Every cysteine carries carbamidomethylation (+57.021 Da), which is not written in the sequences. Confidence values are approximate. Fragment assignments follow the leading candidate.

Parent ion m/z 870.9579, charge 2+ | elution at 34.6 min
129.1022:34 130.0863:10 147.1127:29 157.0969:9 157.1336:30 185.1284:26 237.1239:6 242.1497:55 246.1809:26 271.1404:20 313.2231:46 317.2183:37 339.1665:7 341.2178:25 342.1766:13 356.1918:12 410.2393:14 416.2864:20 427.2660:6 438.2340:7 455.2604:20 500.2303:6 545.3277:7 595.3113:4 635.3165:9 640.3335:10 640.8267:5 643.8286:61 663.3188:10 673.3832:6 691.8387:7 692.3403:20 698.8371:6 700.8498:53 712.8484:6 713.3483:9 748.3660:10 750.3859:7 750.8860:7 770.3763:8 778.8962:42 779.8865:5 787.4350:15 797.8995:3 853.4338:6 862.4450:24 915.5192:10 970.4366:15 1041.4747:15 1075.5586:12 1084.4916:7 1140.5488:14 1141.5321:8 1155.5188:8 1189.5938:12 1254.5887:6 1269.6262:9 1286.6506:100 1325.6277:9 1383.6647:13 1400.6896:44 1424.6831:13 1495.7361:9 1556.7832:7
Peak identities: y1-H2O 129.1022; y1-NH3 130.0863; y1 147.1127; internal-GV 157.0969; a2 157.1336; b2 185.1284; b3 242.1497; y2 246.1809; internal-GVN 271.1404; a4 313.2231; y3 317.2183; b4 341.2178; y4 416.2864; a5 427.2660; b5-NH3 438.2340; b5 455.2604; internal-PNCK 500.2303; y5 545.3277; y11-NH3 2+ 635.3165; y11 2+ 643.8286; b12 2+ 663.3188; y6 673.3832; y12-H2O 2+ 691.8387; y12-NH3 2+ 692.3403; y12 2+ 700.8498; b13 2+ 712.8484; b13 2+ M+1 713.3483; b14 2+ 748.3660; y13 2+ 750.3859; y13 2+ M+1 750.8860; y14-NH3 2+ 770.3763; y14 2+ 778.8962; y7 787.4350; b15 2+ 797.8995; precursor-NH3 2+ 862.4450; y8 915.5192; y9 1075.5586; y10 1189.5938; y11-NH3 1269.6262; y11 1286.6506; b12 1325.6277; y12-NH3 1383.6647; y12 1400.6896; b13 1424.6831; b14 1495.7361; y14 1556.7832
Peptide call: AIGVNPNCKNQEVAVK
Match probability: 0.99
Mods: only the fixed ones; Formula: C73H125N23O24S; Mass error: +1.4 ppm; Bonds covered: 14 of 15; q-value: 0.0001; Observed mass: 1739.901 Da; Stretches of unproven order: A1-I2

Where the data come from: The digest was prepared with trypsin.